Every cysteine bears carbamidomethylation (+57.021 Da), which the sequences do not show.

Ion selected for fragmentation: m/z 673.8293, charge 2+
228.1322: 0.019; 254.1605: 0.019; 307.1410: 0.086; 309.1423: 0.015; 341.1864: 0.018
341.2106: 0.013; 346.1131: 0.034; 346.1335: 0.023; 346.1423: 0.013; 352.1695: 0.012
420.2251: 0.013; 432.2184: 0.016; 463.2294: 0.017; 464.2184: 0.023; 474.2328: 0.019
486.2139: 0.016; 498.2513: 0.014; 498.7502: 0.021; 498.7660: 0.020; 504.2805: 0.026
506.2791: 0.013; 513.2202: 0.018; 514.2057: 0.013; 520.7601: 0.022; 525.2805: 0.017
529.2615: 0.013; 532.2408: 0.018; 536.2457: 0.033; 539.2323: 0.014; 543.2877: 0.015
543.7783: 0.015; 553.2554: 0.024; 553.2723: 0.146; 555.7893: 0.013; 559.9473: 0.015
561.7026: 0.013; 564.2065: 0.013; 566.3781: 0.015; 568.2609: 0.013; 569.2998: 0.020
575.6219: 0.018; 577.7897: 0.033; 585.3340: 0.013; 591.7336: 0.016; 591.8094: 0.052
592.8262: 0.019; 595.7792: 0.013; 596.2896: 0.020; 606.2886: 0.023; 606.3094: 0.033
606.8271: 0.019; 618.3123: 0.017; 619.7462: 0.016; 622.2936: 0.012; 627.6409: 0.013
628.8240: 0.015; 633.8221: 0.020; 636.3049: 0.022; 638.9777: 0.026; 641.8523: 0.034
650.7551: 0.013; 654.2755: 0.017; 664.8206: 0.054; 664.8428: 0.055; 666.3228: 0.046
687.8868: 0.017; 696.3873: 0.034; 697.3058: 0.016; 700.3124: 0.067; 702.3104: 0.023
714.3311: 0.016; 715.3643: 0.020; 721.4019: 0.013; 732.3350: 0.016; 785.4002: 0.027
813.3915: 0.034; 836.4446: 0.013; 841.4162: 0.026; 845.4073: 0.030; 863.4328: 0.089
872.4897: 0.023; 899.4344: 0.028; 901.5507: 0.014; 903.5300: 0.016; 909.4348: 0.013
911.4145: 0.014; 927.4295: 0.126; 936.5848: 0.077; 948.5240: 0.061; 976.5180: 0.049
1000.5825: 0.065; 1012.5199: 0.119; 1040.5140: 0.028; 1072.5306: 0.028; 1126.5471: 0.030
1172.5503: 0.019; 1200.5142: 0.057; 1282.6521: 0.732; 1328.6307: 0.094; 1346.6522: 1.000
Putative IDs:
1. RPSPDM(+15.99)INICK (prob. 99%)
PTMs: oxidation on M6; Calculated monoisotopic mass: 1345.6482 Da; Error: -3.1 ppm; Intensity explained: 45%; Bonds covered: 8 of 10; Precursor neutral mass: 1345.644 Da; Residues the ladder does not order: P4-D5, C10-K11
Assignments: b2 at 254.1605, y2 at 307.1410, b3 at 341.1864, y3 at 420.2251, b8^2 at 464.2184, b9^2 at 520.7601, b5-NH3 at 536.2457, b5 at 553.2723, y10^2 at 595.7792, b6-CH4SO at 636.3049, prec-H2O^2 at 664.8206, b6 at 700.3124, b7 at 813.3915, b8-CH4SO at 863.4328, a8 at 899.4344, b8-H2O at 909.4348, b8 at 927.4295, b9-CH4SO at 976.5180, a9 at 1012.5199, b9 at 1040.5140, y10-CH4SO at 1126.5471, y10-H2O at 1172.5503, prec at 1346.6522

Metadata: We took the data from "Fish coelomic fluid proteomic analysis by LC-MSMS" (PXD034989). Peptides were generated by digestion with trypsin. Which instrument? timsTOF Pro.